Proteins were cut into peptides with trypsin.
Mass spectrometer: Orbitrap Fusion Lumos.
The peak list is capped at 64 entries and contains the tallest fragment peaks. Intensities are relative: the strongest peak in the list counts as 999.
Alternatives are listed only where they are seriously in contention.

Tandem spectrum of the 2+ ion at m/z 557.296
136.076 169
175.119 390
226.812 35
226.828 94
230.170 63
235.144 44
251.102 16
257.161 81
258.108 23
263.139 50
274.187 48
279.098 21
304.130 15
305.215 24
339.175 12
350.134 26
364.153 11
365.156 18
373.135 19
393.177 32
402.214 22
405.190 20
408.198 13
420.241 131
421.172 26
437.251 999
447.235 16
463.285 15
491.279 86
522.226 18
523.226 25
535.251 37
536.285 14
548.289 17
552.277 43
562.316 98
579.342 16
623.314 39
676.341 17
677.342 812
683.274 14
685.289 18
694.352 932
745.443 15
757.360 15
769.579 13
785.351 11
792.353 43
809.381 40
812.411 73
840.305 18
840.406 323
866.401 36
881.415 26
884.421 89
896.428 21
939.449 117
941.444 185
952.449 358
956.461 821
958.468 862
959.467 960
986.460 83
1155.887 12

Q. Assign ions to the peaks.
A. [(175.119, "y1"), (274.187, "y2"), (437.251, "y3"), (552.277, "y4"), (623.314, "y5"), (694.352, "y6"), (420.241, "b1"), (491.279, "b2"), (562.316, "b3"), (677.342, "b4"), (840.406, "b5"), (257.161, "y2-NH3"), (535.251, "y4-NH3"), (676.341, "y6-H2O"), (463.285, "a2"), (812.411, "a5"), (548.289, "p-H2O^2+"), (235.144, "internal YV-CO"), (251.102, "internal DY-CO"), (258.108, "internal AAD"), (263.139, "internal YV"), (279.098, "internal DY"), (350.134, "internal ADY"), (421.172, "internal AADY"), (136.076, "imm. Y"), (305.215, "whole tag")]

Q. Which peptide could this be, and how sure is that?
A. {"(tmtpro)-DAADYVR": "99%"}

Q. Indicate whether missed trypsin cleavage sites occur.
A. Zero.

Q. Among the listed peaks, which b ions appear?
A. b1, b2, b3, b4 and b5.

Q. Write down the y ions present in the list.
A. y1, y2, y3, y4, y5 and y6.